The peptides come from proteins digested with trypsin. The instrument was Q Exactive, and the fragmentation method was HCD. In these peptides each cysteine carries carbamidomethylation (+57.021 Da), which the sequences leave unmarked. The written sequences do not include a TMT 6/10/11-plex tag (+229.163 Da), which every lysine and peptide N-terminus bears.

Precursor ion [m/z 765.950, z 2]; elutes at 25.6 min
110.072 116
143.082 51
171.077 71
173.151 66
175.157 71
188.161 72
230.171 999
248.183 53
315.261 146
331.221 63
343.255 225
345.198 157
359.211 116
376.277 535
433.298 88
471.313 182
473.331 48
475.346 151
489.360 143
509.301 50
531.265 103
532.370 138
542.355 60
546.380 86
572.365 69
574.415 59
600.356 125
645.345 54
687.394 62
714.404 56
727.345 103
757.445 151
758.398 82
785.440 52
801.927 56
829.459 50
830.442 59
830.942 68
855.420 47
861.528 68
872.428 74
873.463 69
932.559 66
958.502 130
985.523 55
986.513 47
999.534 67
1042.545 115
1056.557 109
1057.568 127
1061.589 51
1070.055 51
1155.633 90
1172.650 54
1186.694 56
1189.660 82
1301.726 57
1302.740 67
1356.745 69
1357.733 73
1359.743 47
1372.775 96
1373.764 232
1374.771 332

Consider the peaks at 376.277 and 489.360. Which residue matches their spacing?
The spacing comes out at 113.083. That corresponds to leucine or isoleucine (L/I), residue mass 113.084.

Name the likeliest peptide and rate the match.
LQAANAEDIK (confident)

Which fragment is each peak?
y1 376.277 | y2 489.360 | b1 343.255 | b2 471.313 | b3 542.355 | b8 1042.545 | b9 1155.633 | a1 315.261 | p-NH3^2 757.445 | tag ion 230.171

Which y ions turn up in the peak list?
y1 and y2.

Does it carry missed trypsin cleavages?
Missed cleavages: none.

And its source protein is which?
Nucleobindin-1 (NUCB1, Q02818), residues 72 to 81.

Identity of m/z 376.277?
That peak, m/z 376.277, is y1: the last residue (K), charge 1+.